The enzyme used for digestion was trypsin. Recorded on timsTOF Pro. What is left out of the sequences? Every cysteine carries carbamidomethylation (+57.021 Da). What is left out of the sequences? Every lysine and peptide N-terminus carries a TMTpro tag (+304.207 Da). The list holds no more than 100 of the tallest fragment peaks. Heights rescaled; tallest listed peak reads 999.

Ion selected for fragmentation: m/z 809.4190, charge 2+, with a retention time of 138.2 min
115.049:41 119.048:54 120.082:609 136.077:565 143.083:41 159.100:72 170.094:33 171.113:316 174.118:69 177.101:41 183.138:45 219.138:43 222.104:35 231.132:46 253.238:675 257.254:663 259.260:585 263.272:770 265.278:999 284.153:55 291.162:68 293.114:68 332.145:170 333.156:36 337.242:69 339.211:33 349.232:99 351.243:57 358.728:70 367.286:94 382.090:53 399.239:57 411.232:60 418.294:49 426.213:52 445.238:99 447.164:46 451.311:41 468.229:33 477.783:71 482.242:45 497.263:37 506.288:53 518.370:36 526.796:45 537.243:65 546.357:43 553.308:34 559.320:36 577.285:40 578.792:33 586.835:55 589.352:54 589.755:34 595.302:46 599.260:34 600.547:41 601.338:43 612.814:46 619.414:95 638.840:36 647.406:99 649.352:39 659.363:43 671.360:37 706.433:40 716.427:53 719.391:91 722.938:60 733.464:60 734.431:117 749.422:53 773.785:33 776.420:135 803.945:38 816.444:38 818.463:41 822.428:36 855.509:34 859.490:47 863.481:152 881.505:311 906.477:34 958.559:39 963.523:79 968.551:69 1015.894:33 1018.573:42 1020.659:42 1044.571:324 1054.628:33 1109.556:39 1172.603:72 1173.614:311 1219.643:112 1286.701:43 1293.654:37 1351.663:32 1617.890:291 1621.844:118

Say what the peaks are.
y3 +PTD 332.15, b1 +I 418.29, b2 +Q 546.36, b3 +T 647.41, b4 +S 734.43, b5 +F 881.51, b6 +Y 1044.57, b7 +E 1173.61, b8 +L 1286.70, b4-H2O 716.43, a3 619.41, imm. F 120.08, imm. Y 136.08

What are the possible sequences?
IQTSFYELPTD
Confidence: 0.99

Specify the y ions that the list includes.
y3.